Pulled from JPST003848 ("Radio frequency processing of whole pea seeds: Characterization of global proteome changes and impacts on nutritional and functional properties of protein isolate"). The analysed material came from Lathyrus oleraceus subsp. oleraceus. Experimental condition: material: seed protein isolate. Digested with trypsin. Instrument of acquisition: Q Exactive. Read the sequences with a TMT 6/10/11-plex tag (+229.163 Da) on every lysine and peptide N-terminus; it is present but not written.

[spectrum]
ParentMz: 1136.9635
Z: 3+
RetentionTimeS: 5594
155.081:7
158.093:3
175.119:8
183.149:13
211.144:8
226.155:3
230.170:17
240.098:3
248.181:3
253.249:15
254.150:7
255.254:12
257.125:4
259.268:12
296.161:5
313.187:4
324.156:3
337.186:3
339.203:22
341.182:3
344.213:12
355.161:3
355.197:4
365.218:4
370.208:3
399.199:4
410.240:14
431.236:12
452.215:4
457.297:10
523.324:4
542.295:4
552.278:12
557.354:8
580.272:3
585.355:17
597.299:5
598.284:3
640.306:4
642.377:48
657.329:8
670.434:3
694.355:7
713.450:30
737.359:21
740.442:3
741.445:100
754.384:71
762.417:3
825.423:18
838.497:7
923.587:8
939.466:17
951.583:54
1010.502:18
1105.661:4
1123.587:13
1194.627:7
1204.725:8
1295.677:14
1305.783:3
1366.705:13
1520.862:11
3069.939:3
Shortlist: {"NLQGVPLPGVTGGTPIQALATALANAPPEQQR": "very high"}
Modified residues: only the fixed ones
Theoretical neutral mass: 3407.8728 Da
Share of listed intensity explained: 85%
Backbone bonds with an ion: 22 of 31
Protein's organism: Pisum sativum
Order not fixed by the main ion series: P8-G9, G12-T14, P15-L19, P28-E29
Ion assignments:
y1 +R	175.119
y3 +QQ	431.236
y5 +PE	657.329
y6 +P	754.384
y7 +A	825.423
y8 +N	939.466
y9 +A	1010.502
y10 +L	1123.587
y11 +A	1194.627
y12 +T	1295.677
y13 +A	1366.705
b1 +N	344.213
b2 +L	457.297
b3 +Q	585.355
b4 +G	642.377
b5 +V	741.445
b6 +P	838.497
b7 +L	951.583
b9 +PG	1105.661
b10 +V	1204.725
b11 +T	1305.783
b14 +GGT	1520.862
y1-17	158.093
y5-17	640.306
y6-17	737.359
a5	713.450
a7	923.587
int. PG	155.081
int. PL-28	183.149
int. PL	211.144
int. GVP	254.150
int. QQ	257.125
int. IQA	313.187
int. PPE	324.156
int. PIQ	339.203
int. PEQ	355.161
int. PGVT	355.197
int. PLPG	365.218
int. ALAN	370.208
int. PIQA	410.240
int. PPEQ	452.215
int. PIQAL	523.324
int. PPEQQ	580.272
intact tag	230.170